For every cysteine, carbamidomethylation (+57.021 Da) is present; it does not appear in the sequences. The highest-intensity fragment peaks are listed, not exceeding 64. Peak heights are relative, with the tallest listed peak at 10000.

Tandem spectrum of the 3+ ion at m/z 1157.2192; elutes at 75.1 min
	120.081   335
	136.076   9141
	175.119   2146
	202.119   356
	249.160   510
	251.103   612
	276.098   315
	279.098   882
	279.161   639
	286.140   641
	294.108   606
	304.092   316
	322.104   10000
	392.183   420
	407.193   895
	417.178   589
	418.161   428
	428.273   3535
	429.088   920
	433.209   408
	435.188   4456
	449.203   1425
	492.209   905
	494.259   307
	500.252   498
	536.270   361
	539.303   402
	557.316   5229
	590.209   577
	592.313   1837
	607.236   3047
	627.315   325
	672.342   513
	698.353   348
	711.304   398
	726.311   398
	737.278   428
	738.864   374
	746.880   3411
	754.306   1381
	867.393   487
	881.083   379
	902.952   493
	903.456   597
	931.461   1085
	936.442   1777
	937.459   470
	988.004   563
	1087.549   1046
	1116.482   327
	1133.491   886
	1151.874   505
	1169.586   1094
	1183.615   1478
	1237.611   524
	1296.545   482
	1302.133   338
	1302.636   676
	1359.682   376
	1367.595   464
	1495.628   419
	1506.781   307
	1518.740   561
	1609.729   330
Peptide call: [Carbamyl]-DYLGDFIEHYAQLGPSQPPDLAQAQDEPRR - confident
PTMs: carbamylation on the N-terminus | Formula: C152H225N43O51 | Calculated monoisotopic mass: 3468.6335 Da | Protein's organism: Homo sapiens | Neutral mass: 3468.636 Da | Order taken from the database: D1-Y2, P15-Q17, P19-D20, L21-A22, Q23-Q25, P28-R29
Annotation:
y1 175.12
y3 428.27
y4 557.32
y4^2 279.16
y5 672.34
y8^2 500.25
y10 1183.62
y10^2 592.31
y12^2 698.35
y13^2 746.88
y16^2 902.95
y17^2 931.46
y18^2 988.00
y20^2 1087.55
y22^2 1237.61
y23^2 1302.13
b2 322.10
b3 435.19
b4 492.21
b5 607.24
b6 754.31
b7 867.39
b9 1133.49
b10 1296.55
b11 1367.60
y4-18 539.30
b2-18 304.09
b3-18 417.18
a2 294.11
a3 407.19
a6 726.31
LGD internal 286.14
LGDF internal 433.21
YLGD internal 449.20
PPDLA internal 494.26
immonium F 120.08
immonium Y 136.08
y16^2+i 903.46
y23^2+i 1302.64

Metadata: The material is from Homo sapiens. Sample conditions: clinical group: histologically normal; time: adult; material: CD4+ T cells; extract: basic reversed-phase peptide fractionation; method: basic reversed-phase fractionation, LTQ Orbitrap Velos; fraction: 23. Protein digestion was performed with trypsin. The fragmentation method was HCD.